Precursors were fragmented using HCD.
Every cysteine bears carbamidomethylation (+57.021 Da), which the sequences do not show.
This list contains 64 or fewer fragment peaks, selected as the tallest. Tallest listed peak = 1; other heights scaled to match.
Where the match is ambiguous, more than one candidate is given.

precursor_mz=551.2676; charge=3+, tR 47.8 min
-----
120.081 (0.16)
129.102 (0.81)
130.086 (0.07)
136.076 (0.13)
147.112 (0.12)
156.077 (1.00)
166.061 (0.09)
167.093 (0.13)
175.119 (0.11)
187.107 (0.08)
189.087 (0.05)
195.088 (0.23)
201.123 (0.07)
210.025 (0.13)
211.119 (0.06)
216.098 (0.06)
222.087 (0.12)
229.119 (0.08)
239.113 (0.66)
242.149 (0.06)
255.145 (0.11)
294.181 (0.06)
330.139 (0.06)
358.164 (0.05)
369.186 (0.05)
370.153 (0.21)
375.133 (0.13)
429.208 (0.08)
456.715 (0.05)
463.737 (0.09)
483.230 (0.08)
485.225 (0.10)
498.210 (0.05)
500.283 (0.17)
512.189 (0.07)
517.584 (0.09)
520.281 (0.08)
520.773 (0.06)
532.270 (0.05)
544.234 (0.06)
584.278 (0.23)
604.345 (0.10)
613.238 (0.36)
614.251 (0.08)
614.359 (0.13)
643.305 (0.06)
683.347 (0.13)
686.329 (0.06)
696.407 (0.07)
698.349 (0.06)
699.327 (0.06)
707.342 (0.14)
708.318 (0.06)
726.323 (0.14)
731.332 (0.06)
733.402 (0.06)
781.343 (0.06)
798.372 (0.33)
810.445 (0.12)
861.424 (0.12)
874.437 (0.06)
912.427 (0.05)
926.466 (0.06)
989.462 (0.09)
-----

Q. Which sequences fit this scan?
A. THMQDLKDVTNNVH
Certainty: confident

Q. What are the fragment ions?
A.
| m/z | ion |
|---|---|
| 156.077 | y1 |
| 255.145 | y2 |
| 369.186 | y3 |
| 483.230 | y4 |
| 584.278 | y5 |
| 683.347 | y6 |
| 798.372 | y7 |
| 926.466 | y8 |
| 463.737 | y8^2+ |
| 520.281 | y9^2+ |
| 707.342 | y12^2+ |
| 517.584 | y13^3+ |
| 239.113 | b2 |
| 370.153 | b3 |
| 498.210 | b4 |
| 613.238 | b5 |
| 726.323 | b6 |
| 485.225 | b8^2+ |
| 699.327 | b12^2+ |
| 781.343 | y7-NH3 |
| 708.318 | b6-H2O |
| 211.119 | a2 |
| 201.123 | internal VT |
| 216.098 | internal TN |
| 229.119 | internal DL |
| 330.139 | internal TNN |
| 375.133 | internal MQD |
| 429.208 | internal VTNN |
| 512.189 | internal HMQD |